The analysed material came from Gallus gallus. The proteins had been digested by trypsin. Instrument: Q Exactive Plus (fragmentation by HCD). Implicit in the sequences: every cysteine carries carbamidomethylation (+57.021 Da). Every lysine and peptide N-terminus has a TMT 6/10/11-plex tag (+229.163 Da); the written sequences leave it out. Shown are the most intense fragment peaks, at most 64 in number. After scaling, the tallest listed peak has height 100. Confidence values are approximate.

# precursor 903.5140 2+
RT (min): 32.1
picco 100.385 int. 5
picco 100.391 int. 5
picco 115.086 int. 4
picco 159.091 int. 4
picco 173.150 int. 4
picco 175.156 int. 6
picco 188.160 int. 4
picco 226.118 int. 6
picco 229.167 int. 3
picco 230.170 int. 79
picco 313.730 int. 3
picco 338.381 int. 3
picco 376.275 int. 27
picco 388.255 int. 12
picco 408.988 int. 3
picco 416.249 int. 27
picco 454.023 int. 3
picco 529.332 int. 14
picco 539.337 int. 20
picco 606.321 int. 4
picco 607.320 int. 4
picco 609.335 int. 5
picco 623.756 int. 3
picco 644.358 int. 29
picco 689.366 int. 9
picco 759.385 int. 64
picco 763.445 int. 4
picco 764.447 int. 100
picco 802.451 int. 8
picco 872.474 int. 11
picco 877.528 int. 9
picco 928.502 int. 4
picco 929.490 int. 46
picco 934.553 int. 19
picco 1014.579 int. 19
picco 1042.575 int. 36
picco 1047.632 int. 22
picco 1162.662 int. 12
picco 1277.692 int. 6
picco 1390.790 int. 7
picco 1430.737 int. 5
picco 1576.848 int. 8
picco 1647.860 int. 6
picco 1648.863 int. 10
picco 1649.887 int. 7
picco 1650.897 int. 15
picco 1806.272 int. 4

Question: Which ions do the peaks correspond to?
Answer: y1 (376.28); y2 (539.34); y4 (764.45); y5 (877.53); y6 (934.55); y7 (1047.63); y8 (1162.66); y9 (1277.69); b1 (416.25); b2 (529.33); b3 (644.36); b4 (759.39); b5 (872.47); b6 (929.49); b7 (1042.58); b10 (1430.74); a1 (388.26); a7 (1014.58); int. PQ (226.12); Imm-W (159.09); intact tag (230.17)

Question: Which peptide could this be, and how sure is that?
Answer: WLDDIGLPQYK
Estimated confidence: 0.99
Runners-up: -

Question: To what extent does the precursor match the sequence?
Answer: The expected m/z is 903.5137, making the error +0.3 ppm.